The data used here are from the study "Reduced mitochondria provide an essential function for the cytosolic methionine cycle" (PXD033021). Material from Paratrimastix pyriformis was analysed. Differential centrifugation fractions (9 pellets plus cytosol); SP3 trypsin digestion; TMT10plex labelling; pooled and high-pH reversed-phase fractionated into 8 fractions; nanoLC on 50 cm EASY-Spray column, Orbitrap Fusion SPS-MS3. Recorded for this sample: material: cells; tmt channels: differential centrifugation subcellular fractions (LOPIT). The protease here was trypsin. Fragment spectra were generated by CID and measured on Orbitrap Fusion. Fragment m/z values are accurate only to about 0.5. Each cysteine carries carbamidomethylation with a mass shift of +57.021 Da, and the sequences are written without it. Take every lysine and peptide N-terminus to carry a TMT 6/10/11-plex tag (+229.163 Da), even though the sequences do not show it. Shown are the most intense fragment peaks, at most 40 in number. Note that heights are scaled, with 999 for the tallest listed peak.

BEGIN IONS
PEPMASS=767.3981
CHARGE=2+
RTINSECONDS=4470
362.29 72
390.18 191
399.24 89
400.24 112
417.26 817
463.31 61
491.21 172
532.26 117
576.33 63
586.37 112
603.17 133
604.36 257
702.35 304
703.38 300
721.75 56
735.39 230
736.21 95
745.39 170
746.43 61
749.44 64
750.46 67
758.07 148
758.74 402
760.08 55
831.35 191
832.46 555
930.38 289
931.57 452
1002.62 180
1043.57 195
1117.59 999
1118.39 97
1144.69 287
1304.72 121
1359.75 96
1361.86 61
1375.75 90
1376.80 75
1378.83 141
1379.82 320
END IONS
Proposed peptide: CTIVEVADQNR
Reliability: 99%
Formula: C60[13C]4H109N18[15N]O22S | Mass error: -0.2 ppm | Bond coverage: 9 of 10 | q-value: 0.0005 | Taxon: Paratrimastix pyriformis | Observed mass: 1532.782 Da | Order not fixed by the main ion series: Q9-N10
Fragment matches: 362.29 -> a1 | 390.18 -> b1 | 399.24 -> y3-18 | 400.24 -> y3-17 | 417.26 -> y3 | 463.31 -> a2 | 491.21 -> b2 | 532.26 -> y4 | 576.33 -> a3 | 586.37 -> b3-18 | 603.17 -> y5 | 604.36 -> b3 | 702.35 -> y6 | 758.74 -> prec-18^2+ | 831.35 -> y7 | 832.46 -> b5 | 930.38 -> y8 | 931.57 -> b6 | 1002.62 -> b7 | 1043.57 -> y9 | 1117.59 -> b8 | 1118.39 -> b8 M+1 | 1144.69 -> y10 | 1359.75 -> b10